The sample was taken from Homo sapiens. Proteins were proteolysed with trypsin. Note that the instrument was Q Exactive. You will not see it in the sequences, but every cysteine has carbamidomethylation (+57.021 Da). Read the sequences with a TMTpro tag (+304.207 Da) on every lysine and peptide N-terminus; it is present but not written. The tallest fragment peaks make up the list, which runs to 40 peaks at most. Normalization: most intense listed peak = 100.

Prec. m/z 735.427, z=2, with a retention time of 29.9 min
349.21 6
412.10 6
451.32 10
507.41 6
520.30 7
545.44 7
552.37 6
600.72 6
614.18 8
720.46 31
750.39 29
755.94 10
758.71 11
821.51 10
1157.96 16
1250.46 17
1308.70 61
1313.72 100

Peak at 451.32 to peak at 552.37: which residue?
Spacing 101.05 -> threonine (T), residue mass 101.05.

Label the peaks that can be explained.
y1 at 451.32, y2 at 552.37, y4 at 720.46, y5 at 821.51, b2 at 520.30, b4 at 750.39

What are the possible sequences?
#1 SQETPATK | very high